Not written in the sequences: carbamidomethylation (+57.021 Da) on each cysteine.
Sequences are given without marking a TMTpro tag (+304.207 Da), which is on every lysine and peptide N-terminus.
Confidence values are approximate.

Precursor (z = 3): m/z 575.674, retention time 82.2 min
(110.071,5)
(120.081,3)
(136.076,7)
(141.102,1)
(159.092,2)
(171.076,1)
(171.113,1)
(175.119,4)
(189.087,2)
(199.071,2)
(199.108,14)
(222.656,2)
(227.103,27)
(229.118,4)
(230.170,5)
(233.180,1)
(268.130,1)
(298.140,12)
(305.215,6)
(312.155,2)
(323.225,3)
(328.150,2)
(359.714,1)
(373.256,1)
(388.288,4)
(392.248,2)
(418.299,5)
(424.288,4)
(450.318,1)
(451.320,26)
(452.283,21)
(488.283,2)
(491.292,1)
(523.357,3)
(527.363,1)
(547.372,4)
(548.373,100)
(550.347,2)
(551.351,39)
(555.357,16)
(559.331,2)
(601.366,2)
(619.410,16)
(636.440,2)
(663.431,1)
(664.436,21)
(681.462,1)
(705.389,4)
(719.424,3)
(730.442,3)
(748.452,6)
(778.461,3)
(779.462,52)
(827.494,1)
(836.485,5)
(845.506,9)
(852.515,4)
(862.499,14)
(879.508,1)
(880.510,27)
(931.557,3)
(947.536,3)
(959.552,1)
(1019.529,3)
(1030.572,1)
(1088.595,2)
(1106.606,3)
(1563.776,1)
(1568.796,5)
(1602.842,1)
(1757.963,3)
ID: FVIDTPEAPK
Confidence: very high
Mods: only the fixed ones | Molecular formula: C68[13C]14H131N13[15N]4O22 | Monoisotopic mass: 1724.0006 Da | Backbone bonds with an ion: 9 of 9 | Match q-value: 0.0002 | From protein: E3 ubiquitin-protein ligase listerin (Ltn1, F1M9Q3) | Observed mass: 1724.000 Da | Order taken from the database: none
Peak labels: 451.320 -> y1 | 548.373 -> y2 | 619.410 -> y3 | 748.452 -> y4 | 845.506 -> y5 | 452.283 -> b1 | 551.351 -> b2 | 664.436 -> b3 | 779.462 -> b4 | 880.510 -> b5 | 1106.606 -> b7 | 730.442 -> y4-H2O | 827.494 -> y5-H2O | 862.499 -> b5-H2O | 959.552 -> b6-H2O | 1088.595 -> b7-H2O | 424.288 -> a1 | 523.357 -> a2 | 636.440 -> a3 | 852.515 -> a5 | 171.113 -> int. TP-CO | 199.108 -> int. TP | 227.103 -> int. PE | 229.118 -> int. ID | 298.140 -> int. PEA | 328.150 -> int. TPE | 120.081 -> Imm-F | 305.215 -> whole tag

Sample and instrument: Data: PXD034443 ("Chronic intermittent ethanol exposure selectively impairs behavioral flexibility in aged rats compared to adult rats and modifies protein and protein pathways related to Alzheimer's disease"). Sample source (organism): Rattus norvegicus. Conditions of this sample: material: hippocampus; time: young adult (8 weeks old at start); tmt mix: ethanol gavage and water gavage rats; fraction: 6. Digested with trypsin. The data come from Q Exactive HF.